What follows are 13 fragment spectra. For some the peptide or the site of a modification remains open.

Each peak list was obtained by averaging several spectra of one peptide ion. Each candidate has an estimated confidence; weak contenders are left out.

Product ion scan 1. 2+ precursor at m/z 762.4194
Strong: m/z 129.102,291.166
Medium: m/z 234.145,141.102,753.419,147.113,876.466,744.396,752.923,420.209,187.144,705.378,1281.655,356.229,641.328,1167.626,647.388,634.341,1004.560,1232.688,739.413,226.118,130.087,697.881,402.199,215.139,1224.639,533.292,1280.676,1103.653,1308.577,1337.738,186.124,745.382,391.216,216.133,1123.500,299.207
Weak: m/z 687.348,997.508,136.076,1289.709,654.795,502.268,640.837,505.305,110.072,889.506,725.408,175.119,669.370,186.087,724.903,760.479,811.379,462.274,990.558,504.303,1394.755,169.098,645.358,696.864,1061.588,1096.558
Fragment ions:
ion	m/z
y1 +K	147.113
y2 +S	234.145
y3 +G	291.166
y4 +E	420.209
y5 +I	533.292
y6 +T	634.341
y8 +LE	876.466
b2 +KG	186.124
b3 +I	299.207
b4 +Y	462.274
y1-H2O	129.102
y1-NH3	130.087
y2-H2O	216.133
y4-H2O	402.199
b2-NH3	169.098
p-H2O(2+)	753.419
Imm-Y	136.076
Top hit: KGIYK[Carboxymethyl]LETIEGSK - 0.75 / KGIYK[Carboxymethyl]LETLEGSK - 0.20

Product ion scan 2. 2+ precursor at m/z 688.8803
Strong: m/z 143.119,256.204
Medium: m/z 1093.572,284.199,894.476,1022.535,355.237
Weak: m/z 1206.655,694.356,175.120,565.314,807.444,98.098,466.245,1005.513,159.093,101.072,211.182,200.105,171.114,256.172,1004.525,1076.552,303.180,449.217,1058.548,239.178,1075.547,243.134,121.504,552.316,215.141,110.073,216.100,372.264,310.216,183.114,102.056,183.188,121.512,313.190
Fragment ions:
ion	m/z
y1 +R	175.120
y2 +Q	303.180
y3 +Y	466.245
y4 +V	565.314
y5 +E	694.356
y6 +I	807.444
y7 +S	894.476
y8 +Q	1022.535
y9 +A	1093.572
y10 +L	1206.655
b1 +[Carbamidomethyl]-I	171.114
b2 +L	284.199
b3 +A	355.237
y3-NH3	449.217
y8-H2O	1004.525
y8-NH3	1005.513
y9-NH3	1076.552
b5-H2O	552.316
a1	143.119
a2	256.204
int AQ	200.105
int IE-CO	215.141
int QS	216.100
int IE	243.134
int LAQ	313.190
Imm-Q	101.072
Imm-E	102.056
Top hit: [Carbamidomethyl]-ILAQSIEVYQR - 0.99

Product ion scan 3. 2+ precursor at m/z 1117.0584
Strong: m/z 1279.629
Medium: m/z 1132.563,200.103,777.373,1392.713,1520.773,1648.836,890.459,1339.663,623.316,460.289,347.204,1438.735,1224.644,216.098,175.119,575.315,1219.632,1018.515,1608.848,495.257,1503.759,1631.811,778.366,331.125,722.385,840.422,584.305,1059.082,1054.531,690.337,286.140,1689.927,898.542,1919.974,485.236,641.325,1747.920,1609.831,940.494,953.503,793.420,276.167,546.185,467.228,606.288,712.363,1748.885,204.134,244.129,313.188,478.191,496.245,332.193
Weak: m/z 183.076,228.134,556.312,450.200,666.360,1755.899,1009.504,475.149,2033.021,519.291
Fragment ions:
ion	m/z
y1 +R	175.119
y2 +T	276.167
y3 +A	347.204
y4 +I	460.289
y5 +D	575.315
y6 +D	690.337
y7 +S	777.373
y8 +L	890.459
y9 +Q	1018.515
y10 +N	1132.563
y11 +F	1279.629
y12 +I	1392.713
y13 +Q	1520.773
y15 +VQ[Deamidated]	1748.885
b2 +AQ	200.103
b3 +L	313.188
b5 +GD	485.236
b6 +V	584.305
y14-H2O	1631.811
b2-NH3	183.076
b5-H2O	467.228
b13-H2O	1438.735
a6	556.312
int LGD	286.140
y7 isotope	778.366
Top hit: AQLGDVQ[Deamidated]QIFNQLSDDIATR - 0.85 / AQLGDVQQ[Deamidated]IFNQLSDDIATR - 0.15
These differ only in where the modification sits.

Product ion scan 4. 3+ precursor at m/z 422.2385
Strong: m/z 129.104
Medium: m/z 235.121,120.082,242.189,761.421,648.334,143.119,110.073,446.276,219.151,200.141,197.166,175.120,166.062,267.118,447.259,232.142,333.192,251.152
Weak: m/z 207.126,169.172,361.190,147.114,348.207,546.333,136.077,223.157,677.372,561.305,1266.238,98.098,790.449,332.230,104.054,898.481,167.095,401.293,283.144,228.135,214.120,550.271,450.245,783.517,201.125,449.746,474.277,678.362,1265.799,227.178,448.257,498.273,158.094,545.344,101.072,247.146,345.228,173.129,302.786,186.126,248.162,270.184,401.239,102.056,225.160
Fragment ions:
ion	m/z
y1 +R	175.120
y2 +G	232.142
y3 +T	333.192
y4 +L	446.276
y5 +D	561.305
y6 +S	648.334
y7 +L	761.421
y8 +H	898.481
y8(2+)	449.746
y9(2+) +P	498.273
b2 +[Carbamidomethyl]-VL	270.184
y1-NH3	158.094
a1	129.104
a2	242.189
int LS-CO	173.129
int LS	201.125
int PH-CO	207.126
int HL-CO	223.157
int PH	235.121
int HL	251.152
int LPH	348.207
int PHLSD	550.271
Imm-H	110.073
y8(2+) isotope	450.245
Top hit: [Carbamidomethyl]-VLPHLSDLTGR - 0.99

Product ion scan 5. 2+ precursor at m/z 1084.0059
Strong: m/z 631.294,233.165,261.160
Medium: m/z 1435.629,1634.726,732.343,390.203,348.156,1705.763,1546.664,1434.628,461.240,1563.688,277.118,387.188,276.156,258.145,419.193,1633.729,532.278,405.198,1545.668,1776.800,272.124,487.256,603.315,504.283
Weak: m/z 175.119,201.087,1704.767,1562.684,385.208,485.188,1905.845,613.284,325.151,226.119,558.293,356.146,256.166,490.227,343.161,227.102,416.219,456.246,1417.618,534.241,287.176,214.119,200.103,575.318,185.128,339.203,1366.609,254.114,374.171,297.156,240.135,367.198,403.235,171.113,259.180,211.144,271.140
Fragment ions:
ion	m/z
y2 +EK	276.156
y3 +E	405.198
y4 +E	534.241
y5 +P	631.294
y6 +T	732.343
b2 +LF	261.160
b3 +E	390.203
b4 +A	461.240
b5 +A	532.278
b6 +A	603.315
y2-H2O	258.145
y3-H2O	387.188
y5-H2O	613.284
a2	233.165
a5	504.283
a6	575.318
int GI	171.113
int LA	185.128
int AQ	200.103
int EA	201.087
int AAA	214.119
int PE	227.102
int EAA-H2O	254.114
int AAQ	271.140
int EAA	272.124
int FE	277.118
int EAAA	343.161
int FEA	348.156
int PEE	356.146
int FEAA	419.193
int PEEE	485.188
Top hit: LFEAAAQCSGILAGCTPEEEK - 0.99

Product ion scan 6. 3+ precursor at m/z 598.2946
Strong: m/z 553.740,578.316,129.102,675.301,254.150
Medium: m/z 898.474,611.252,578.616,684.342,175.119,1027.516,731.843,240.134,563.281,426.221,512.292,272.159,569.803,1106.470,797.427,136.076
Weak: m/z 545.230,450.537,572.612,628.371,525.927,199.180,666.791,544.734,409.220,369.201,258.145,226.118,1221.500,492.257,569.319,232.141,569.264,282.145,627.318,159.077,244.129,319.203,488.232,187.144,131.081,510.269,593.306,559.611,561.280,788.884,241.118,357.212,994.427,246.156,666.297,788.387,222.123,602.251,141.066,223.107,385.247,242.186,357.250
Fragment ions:
ion	m/z
y1 +R	175.119
y2 +G	232.141
y3 +H	369.201
y4 +G	426.221
y5 +H	563.281
y5(2+)	282.145
b2 +GT	159.077
b3 +L	272.159
b4 +I	385.247
b6 +KD	628.371
b12(2+)	684.342
b2-H2O	141.066
b3-H2O	254.150
a2	131.081
a4	357.250
int IKD	357.212
Top hit: GTLIKDPCNKC[Carbamidomethyl]HGHGR - 0.99

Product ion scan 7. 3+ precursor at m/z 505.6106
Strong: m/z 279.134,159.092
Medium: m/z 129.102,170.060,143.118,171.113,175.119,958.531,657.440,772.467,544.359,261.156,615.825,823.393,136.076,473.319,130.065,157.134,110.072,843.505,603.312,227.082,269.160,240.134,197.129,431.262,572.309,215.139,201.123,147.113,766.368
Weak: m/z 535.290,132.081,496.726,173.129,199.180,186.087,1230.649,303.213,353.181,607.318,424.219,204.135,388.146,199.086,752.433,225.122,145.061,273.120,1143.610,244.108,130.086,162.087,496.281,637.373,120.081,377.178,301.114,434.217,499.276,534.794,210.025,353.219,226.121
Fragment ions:
ion	m/z
y1 +R	175.119
y2 +K	303.213
y4 +GI	473.319
y5 +A	544.359
y6 +L	657.440
y7 +D	772.467
y8 +A	843.505
y9 +D	958.531
b2 +VA	171.113
y10-H2O(2+)	535.290
b4-H2O	353.219
a2	143.118
Top hit: VAISGQ[Deamidated]DADLAGIKR - 0.99

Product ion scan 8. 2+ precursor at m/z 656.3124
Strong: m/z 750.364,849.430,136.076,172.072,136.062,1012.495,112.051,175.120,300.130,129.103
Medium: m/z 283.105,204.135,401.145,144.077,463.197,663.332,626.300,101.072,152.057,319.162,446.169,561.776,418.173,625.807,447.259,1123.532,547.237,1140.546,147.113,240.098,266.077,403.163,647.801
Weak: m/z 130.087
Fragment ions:
ion	m/z
y1 +K	147.113
y2 +G	204.135
y3 +D	319.162
y4 +K	447.259
y6 +SE	663.332
y7 +S	750.364
y8 +V	849.430
y9 +Y	1012.495
y10 +Q	1140.546
b1 +[Carbamyl]-Q	172.072
b2 +Q	300.130
b3 +Y	463.197
y1-H2O	129.103
y1-NH3	130.087
y10-NH3	1123.532
y10-H2O(2+)	561.776
b2-NH3	283.105
b3-NH3	446.169
a1	144.077
p-NH3(2+)	647.801
Imm-Q	101.072
Imm-Y	136.076
Top hit: [Carbamyl]-QQYVSSEKDGK - 0.99

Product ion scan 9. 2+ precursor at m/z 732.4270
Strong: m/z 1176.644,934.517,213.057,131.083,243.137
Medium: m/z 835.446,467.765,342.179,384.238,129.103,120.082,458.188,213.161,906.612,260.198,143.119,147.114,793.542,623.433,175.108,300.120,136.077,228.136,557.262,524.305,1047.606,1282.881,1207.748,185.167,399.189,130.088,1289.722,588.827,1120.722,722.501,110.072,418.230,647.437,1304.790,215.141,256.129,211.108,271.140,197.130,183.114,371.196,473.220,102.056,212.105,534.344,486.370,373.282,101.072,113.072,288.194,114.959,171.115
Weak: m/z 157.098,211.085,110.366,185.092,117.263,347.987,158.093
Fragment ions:
ion	m/z
y1 +K	147.114
y2 +L	260.198
y3 +L	373.282
y4 +L	486.370
y5 +H	623.433
y6 +V	722.501
y7 +A	793.542
y8 +L	906.612
y10 +DV	1120.722
y11 +S	1207.748
y12 +P	1304.790
y1-H2O	129.103
y1-NH3	130.088
Imm-H	110.072
Top hit: [Carboxymethyl]-TPSDVLAVHLLLK - 0.99

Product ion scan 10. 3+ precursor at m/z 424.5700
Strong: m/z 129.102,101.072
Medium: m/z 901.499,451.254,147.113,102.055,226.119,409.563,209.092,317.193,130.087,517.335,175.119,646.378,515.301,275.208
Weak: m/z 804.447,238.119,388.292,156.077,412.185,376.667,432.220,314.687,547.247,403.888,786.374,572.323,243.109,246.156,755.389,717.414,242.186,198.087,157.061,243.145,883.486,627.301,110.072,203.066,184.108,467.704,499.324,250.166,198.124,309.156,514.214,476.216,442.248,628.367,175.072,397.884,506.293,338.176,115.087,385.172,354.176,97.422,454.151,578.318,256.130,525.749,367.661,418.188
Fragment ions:
ion	m/z
y1 +K	147.113
y2 +K	275.208
y3 +L	388.292
y4 +E	517.335
y5 +E	646.378
y6 +A	717.414
y7 +S	804.447
y8 +P	901.499
y8(2+)	451.254
y9(2+) +K	515.301
y10(2+) +N	572.323
b2 +[Carbamidomethyl]-AN	243.109
y1-H2O	129.102
y1-NH3	130.087
y4-H2O	499.324
y4-H2O(2+)	250.166
y5-H2O	628.367
y5-H2O(2+)	314.687
y8-H2O	883.486
y8-H2O(2+)	442.248
y9-H2O(2+)	506.293
b3-NH3	354.176
b4-NH3(2+)	226.119
a1	101.072
int PSA-H2O	238.119
int LK	242.186
int NK	243.145
int PSA	256.130
int PSAE	385.172
int PSAEE	514.214
int PSAEEL	627.301
Imm-E	102.055
Top hit: [Carbamidomethyl]-ANKPSAEELKK - 0.99

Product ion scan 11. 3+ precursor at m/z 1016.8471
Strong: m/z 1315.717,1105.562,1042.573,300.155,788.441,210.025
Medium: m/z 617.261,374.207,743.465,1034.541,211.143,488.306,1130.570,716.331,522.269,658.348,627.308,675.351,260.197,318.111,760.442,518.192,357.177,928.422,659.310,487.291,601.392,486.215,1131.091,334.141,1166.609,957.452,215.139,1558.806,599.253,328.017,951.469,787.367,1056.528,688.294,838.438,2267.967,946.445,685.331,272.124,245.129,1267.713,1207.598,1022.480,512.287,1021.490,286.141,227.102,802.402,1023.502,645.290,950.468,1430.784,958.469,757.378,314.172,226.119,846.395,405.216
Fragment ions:
ion	m/z
y2 +LK	260.197
y4 +EV	488.306
y5 +L	601.392
y7 +AA	743.465
b6	645.290
b7 +A	716.331
Top hit: EVMDAVAPGGLGGTYAGNPIAC[Hex]VAALEVLK - 0.60

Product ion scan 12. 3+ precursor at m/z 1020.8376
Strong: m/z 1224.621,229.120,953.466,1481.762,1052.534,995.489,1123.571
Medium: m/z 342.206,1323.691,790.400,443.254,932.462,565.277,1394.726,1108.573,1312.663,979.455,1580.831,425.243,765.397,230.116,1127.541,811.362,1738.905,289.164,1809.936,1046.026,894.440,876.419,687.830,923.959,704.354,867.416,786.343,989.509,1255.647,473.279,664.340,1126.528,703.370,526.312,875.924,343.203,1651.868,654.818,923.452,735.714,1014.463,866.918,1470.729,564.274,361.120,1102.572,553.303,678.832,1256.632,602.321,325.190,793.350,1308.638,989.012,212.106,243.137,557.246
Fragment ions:
ion	m/z
y2 +NR	289.164
y4 +FE	565.277
y6 +TV	765.397
y7 +E	894.440
y8 +T	995.489
y9 +I	1108.573
y10 +F	1255.647
y11 +G	1312.663
y13 +GT	1470.729
y10 isotope	1256.632
Top hit: DM[Oxidation]QAQFTLLNLVAEGTGFITETVFENR - 0.90

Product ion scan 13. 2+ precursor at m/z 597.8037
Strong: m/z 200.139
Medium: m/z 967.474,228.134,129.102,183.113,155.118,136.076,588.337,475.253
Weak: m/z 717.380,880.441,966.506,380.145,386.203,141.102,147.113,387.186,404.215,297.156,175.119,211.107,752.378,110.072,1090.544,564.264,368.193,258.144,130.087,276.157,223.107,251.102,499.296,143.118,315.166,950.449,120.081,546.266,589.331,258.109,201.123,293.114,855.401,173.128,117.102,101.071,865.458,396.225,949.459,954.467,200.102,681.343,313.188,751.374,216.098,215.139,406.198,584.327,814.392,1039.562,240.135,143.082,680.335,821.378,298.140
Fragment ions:
ion	m/z
y1 +K	147.113
y2 +E	276.157
y3 +Q	404.215
y4 +A	475.253
y5 +L	588.337
y6 +E	717.380
y7 +Y	880.441
y8 +S	967.474
b2 +NI	228.134
b3 +S	315.166
y1-H2O	129.102
y1-NH3	130.087
y2-H2O	258.144
y3-H2O	386.203
y3-NH3	387.186
y8-H2O	949.459
y8-NH3	950.449
b2-NH3	211.107
b3-H2O	297.156
b3-NH3	298.140
a2	200.139
int IS-CO	173.128
int IS-H2O	183.113
int AQ	200.102
int IS	201.123
int SY-CO	223.107
int SY	251.102
int QE	258.109
int YE	293.114
int LAQ	313.188
int SYE	380.145
int YEL	406.198
Imm-Q	101.071
Imm-Y	136.076
y5 isotope	589.331
Top hit: NISYELAQEK - 0.99

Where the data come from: The sample was prepared from Escherichia coli. Note that fragmentation was by HCD.